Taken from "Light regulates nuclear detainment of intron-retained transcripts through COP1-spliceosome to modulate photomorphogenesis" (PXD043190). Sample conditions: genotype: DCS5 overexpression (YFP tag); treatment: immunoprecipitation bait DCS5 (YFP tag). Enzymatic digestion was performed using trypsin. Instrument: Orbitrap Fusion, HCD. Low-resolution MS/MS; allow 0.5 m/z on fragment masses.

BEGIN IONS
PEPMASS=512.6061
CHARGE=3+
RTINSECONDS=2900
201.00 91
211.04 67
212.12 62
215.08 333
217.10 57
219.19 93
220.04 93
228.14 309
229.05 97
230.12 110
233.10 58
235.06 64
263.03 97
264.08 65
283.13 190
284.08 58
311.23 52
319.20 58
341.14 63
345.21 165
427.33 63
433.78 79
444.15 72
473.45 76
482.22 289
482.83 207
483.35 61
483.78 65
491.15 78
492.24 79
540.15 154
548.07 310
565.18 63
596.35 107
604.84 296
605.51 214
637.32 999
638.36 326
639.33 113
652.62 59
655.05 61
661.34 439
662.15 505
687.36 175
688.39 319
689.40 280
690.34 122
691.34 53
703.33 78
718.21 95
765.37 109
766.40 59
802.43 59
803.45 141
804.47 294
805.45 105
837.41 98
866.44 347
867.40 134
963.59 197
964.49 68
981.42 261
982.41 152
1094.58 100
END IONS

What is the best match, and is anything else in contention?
{"TLLNLDTKPYSDR": 0.99}

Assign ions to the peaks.
b2	215.08
y5^2+	319.20
y7^2+	433.78
y8-H2O^2+	482.22
y8^2+	491.15
y4	540.15
y9^2+	548.07
y10^2+	604.84
y5	637.32
y5 isotope	638.36
y11^2+	661.34
y12^2+	718.21
y6	765.37
y6 isotope	766.40
y7	866.44
y7 isotope	867.40
y8	981.42
y8 isotope	982.41
y9	1094.58

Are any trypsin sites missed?
The peptide contains none.

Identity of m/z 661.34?
Assignment for m/z 661.34: y11^2+, i.e. the last 11 residues (LNLDTKPYSDR), charge 2+.

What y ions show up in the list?
y4, y5, y6, y7, y8, y9, y10, y11 and y12.